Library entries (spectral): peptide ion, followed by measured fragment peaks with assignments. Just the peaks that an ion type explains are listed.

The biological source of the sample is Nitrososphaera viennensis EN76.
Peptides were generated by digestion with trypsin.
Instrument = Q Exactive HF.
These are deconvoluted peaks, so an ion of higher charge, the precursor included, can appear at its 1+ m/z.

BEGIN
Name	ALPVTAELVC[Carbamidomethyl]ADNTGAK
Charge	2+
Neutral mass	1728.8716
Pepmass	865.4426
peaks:
• m=129.102 h=54 y1-H2O
• m=157.133 h=194 a2
• m=169.133 h=655 int. PV-CO
• m=185.128 h=109 b2
• m=197.128 h=471 int. PV
• m=201.123 h=49 y2-NH3
• m=275.170 h=92 y3
• m=280.165 h=199 int. PVT-H2O
• m=282.181 h=139 b3
• m=298.176 h=325 int. PVT
• m=302.134 h=60 int. TAE
• m=353.254 h=39 a4
• m=369.212 h=205 int. PVTA
• m=376.219 h=113 y4
• m=381.248 h=43 b4
• m=415.220 h=60 int. TAEL
• m=482.295 h=45 b5
• m=490.262 h=201 y5
• m=498.256 h=299 int. PVTAE
• m=535.323 h=45 b6-H2O
• m=605.289 h=122 y6
• m=611.340 h=355 int. PVTAEL
• m=676.326 h=166 y7
• m=819.335 h=64 y8-NH3
• m=836.355 h=999 y8
• m=935.425 h=868 y9
• m=1048.509 h=638 y10
• m=1159.543 h=58 y11-H2O
• m=1160.529 h=59 y11-NH3
• m=1177.554 h=559 y11
• m=1248.588 h=482 y12
• m=1331.629 h=69 y13-H2O
• m=1332.615 h=85 y13-NH3
• m=1349.634 h=982 y13
• m=1448.694 h=86 y14
• m=1527.748 h=141 y15-H2O
• m=1545.757 h=350 y15
END
How sure: 0.99

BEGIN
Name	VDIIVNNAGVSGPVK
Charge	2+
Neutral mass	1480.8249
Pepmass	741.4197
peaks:
• m=129.102 h=84 y1-H2O
• m=147.112 h=65 y1
• m=187.107 h=43 a2
• m=215.102 h=182 b2
• m=300.191 h=83 a3
• m=328.186 h=804 b3
• m=342.201 h=94 int. DII
• m=343.233 h=92 y3
• m=400.255 h=162 y4
• m=413.275 h=82 a4
• m=441.271 h=147 b4
• m=487.287 h=285 y5
• m=586.355 h=43 y6
• m=643.373 h=287 y7
• m=714.414 h=210 y8
• m=828.459 h=222 y9
• m=925.468 h=142 y10-NH3
• m=942.498 h=888 y10
• m=1024.540 h=100 y11-NH3
• m=1041.567 h=999 y11
• m=1154.649 h=309 y12
END
How sure: 0.99